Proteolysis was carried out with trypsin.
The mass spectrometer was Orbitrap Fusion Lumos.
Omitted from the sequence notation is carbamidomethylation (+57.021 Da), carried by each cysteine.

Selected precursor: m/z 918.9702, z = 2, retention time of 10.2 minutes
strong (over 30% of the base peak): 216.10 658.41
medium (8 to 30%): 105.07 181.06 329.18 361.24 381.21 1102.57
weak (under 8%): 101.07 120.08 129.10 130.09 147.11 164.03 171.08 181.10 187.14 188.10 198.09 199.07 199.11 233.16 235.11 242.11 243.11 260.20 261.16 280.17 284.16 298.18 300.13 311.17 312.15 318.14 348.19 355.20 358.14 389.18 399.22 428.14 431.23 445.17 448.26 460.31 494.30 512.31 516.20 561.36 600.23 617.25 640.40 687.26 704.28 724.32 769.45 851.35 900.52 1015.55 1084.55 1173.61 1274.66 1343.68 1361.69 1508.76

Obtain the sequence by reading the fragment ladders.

The precursor has m/z 918.9702 and charge 2+, which gives a neutral mass of 1835.926 Da.

Reading the y ions from the C-terminus, with water plus a proton (19.018) as the start:
y1 147.11: +128.09 = K
y2 260.20: +113.09 = L/I
y3 361.24: +101.04 = T
y4 460.31: +99.07 = V
y5 561.36: +101.05 = T
y6 658.41: +97.05 = P
y8 900.52: +242.11 = perhaps E + L/I, or N + Q (order unknown)
y9 1015.55: +115.03 = D
y10 1102.57: +87.02 = S
y11 1173.61: +71.04 = A
y12 1274.66: +101.05 = T
y13 1361.69: +87.03 = S
y14 1508.76: +147.07 = F
MH+ - last y ion: 328.17 = an unassigned stretch

b ladder, read from the N-terminal end, beginning with a proton (1.007):
b2 216.10: +215.09 = perhaps N + T, or Q + S (order unknown)
b3 329.18: +113.08 = L/I

Reading, N- to C-terminus: {215.09}LFSTASD{242.11}PTVTLK (unresolved stretches are given as masses). I and L are not distinguished.

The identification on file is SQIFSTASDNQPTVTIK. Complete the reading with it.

215.09 = SQ (calculated 215.091)
242.11 = NQ (calculated 242.102)
Peptide mass: 1835.927 Da (calculated).

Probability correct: 0.99
Fragment assignments: 101.07: Imm-Q, 120.08: Imm-F, 129.10: y1-18, 130.09: y1-17, 147.11: y1, 181.10: internal PT-18, 188.10: a2, 198.09: b2-18, 199.07: b2-17, 199.11: internal PT, 216.10: b2, 233.16: internal IF-28, 235.11: internal FS, 243.11: internal NQ, 260.20: y2, 261.16: internal IF, 280.17: internal PTV-18, 298.18: internal PTV, 311.17: b3-18, 312.15: b3-17, 329.18: b3, 348.19: internal IFS, 358.14: internal DNQ, 361.24: y3, 399.22: internal PTVT, 445.17: internal SDNQ, 460.31: y4, 512.31: internal PTVTI, 561.36: y5, 640.40: y6-18, 658.41: y6, 769.45: y7-17, 900.52: y8, 1015.55: y9, 1102.57: y10, 1173.61: y11, 1274.66: y12, 1343.68: y13-18, 1361.69: y13, 1508.76: y14